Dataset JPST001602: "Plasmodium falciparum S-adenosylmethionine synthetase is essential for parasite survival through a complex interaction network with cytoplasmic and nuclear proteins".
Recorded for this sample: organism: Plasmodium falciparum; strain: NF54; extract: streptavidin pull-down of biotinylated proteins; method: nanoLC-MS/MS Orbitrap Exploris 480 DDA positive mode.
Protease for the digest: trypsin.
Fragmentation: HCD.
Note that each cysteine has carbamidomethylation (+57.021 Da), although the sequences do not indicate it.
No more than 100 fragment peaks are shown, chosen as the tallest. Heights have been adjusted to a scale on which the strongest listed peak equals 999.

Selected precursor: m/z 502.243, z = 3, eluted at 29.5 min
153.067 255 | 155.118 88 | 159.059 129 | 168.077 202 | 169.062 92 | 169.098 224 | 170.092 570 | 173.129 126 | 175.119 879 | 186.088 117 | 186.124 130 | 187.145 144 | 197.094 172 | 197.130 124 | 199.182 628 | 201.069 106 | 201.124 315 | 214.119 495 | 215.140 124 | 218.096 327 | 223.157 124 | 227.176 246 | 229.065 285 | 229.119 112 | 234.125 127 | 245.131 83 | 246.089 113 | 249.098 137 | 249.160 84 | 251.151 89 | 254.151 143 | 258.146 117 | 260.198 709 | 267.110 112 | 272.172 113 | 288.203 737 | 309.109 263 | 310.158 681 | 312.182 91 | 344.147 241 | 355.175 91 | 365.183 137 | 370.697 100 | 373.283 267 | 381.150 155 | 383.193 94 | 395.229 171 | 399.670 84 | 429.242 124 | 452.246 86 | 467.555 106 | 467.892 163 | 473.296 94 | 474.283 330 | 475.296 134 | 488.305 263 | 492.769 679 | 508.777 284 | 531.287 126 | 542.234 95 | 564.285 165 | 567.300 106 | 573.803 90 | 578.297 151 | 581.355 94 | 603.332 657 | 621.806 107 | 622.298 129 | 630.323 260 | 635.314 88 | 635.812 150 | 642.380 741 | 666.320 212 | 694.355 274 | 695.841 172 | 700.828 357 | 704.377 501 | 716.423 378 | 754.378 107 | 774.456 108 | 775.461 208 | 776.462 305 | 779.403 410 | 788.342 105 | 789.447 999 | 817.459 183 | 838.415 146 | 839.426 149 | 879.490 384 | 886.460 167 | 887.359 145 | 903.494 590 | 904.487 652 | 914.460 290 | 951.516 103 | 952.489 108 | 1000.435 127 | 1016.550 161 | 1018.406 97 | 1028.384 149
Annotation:
260.198	y2 +LK
373.283	y3 +I
187.145	y3++
488.305	y4 +D
603.332	y5 +D
716.423	y6 +I
879.490	y7 +Y
1016.550	y8 +H
508.777	y8++
630.323	y10++ +NE
695.841	y11++ +M
246.089	b2 +NM
564.285	y9-H2O++
621.806	y10-NH3++
229.065	b2-NH3
218.096	a2
Peptide call: NMNEHYIDDILK (very strong)
Mods: none; Bonds covered: 9 of 11; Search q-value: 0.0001; Neutral mass: 1503.707 Da